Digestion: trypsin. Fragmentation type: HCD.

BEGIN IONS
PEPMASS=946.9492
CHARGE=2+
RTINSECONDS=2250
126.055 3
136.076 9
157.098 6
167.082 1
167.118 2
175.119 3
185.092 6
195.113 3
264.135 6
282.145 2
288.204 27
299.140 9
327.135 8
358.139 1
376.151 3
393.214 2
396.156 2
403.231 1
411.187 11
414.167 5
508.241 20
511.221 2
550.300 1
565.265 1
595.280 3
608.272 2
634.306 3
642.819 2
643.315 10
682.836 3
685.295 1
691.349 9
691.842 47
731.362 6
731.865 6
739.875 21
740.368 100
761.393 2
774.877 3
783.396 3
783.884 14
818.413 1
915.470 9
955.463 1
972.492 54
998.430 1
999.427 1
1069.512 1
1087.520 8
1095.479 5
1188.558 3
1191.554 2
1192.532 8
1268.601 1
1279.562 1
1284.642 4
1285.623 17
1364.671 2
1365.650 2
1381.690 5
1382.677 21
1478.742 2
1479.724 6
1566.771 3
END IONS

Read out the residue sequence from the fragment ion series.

Taking the precursor at m/z 946.9492 with its charge of 2+, we get a neutral mass of 1891.884 Da.

y series, C-terminal residue first, counted from water plus a proton (19.018):
y1 175.119: +156.101 = R
y2 288.204: +113.085 = L/I
y3 403.231: +115.027 = D
y4 550.300: +147.069 = F
y6 761.393: +211.093 = possibly N + P
y7 818.413: +57.020 = G
y8 915.470: +97.057 = P
y9 972.492: +57.022 = G
y10 1087.520: +115.028 = possibly D
y11 1188.558: +101.038 = T
y12 1285.623: +97.065 = P
y13 1382.677: +97.054 = P
y14 1479.724: +97.047 = P
y15 1566.771: +87.047 = S
What remains between the final y ion and the whole peptide (MH+)? 326.12 = possibly Y + Y

Series: b; read from: N-terminus; start: a proton (1.007):
b2 327.135: +326.128 = possibly Y + Y
b3 414.167: +87.032 = S
b4 511.221: +97.054 = P
b5 608.272: +97.051 = P

So far the sequence reads [326.128]SPPPT[115.028]GPG[211.093]FDLR, with masses in place of the unread parts. Read L as L or I.

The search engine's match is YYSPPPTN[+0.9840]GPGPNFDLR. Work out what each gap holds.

Gap 326.128 -> YY (326.127)
Gap 115.028 -> N[+0.9840] (115.027)
Gap 211.093 -> PN (211.096)
The whole peptide comes to 1891.874 Da, against 1891.884 measured.

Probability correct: 0.99
Assignments: 175.119 = y1 | 288.204 = y2 | 403.231 = y3 | 550.300 = y4 | 761.393 = y6 | 818.413 = y7 | 915.470 = y8 | 972.492 = y9 | 1087.520 = y10 | 1188.558 = y11 | 1285.623 = y12 | 643.315 = y12++ | 1382.677 = y13 | 691.842 = y13++ | 1479.724 = y14 | 740.368 = y14++ | 1566.771 = y15 | 783.884 = y15++ | 327.135 = b2 | 414.167 = b3 | 511.221 = b4 | 608.272 = b5 | 955.463 = y9-NH3 | 1069.512 = y10-H2O | 1268.601 = y12-NH3 | 634.306 = y12-H2O++ | 1364.671 = y13-H2O | 1365.650 = y13-NH3 | 682.836 = y13-H2O++ | 731.362 = y14-H2O++ | 774.877 = y15-H2O++ | 396.156 = b3-H2O | 299.140 = a2 | 157.098 = int. SP-CO | 167.082 = int. SP-H2O | 167.118 = int. PP-CO | 185.092 = int. SP | 195.113 = int. PP | 264.135 = int. SPP-H2O | 282.145 = int. SPP | 393.214 = int. PPPT | 411.187 = int. PPTN[+0.9840] | 508.241 = int. PPPTN[+0.9840] | 565.265 = int. PPPTN[+0.9840]G | 136.076 = imm(Y) | 731.865 = y14-H2O++ isotope